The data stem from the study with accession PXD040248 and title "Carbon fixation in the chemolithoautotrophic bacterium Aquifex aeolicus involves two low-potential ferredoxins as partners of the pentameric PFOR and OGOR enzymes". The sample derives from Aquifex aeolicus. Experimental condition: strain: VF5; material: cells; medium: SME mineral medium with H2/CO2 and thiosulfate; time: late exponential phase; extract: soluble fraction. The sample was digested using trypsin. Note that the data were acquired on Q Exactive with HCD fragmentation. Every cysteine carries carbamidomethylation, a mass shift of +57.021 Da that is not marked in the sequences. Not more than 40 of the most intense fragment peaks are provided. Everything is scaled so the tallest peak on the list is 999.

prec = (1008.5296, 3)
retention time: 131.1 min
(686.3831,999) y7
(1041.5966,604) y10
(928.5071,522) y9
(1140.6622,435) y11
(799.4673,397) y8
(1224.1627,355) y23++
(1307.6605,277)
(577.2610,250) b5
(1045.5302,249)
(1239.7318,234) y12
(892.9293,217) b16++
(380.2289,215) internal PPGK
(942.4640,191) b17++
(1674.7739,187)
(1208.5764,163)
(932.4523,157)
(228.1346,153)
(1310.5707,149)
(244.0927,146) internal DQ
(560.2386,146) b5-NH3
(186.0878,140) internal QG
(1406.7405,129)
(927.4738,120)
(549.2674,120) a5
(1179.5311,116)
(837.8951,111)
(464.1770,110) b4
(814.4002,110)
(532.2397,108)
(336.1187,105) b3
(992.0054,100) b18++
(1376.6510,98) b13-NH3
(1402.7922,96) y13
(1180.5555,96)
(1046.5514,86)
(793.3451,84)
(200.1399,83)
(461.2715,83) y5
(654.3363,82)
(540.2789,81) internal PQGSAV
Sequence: GYDQLPPGKNPPEDIYVVIEIPQGSAVK
Estimated probability: 90%
Lower-ranked matches: none close
Modifications: none | Molecular formula: C138H215N33O43 | Calculated monoisotopic mass: 3022.5652 Da | Precursor mass error: +0.6 ppm | Backbone bonds with an ion: 11 of 27 | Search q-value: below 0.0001 | Protein: Inorganic pyrophosphatase (ppa, O67501) | Species: Aquifex aeolicus | Neutral mass: 3022.567 Da | Residues the ladder does not order: G1-D3, P6-I15, P22-Q23, G24-K28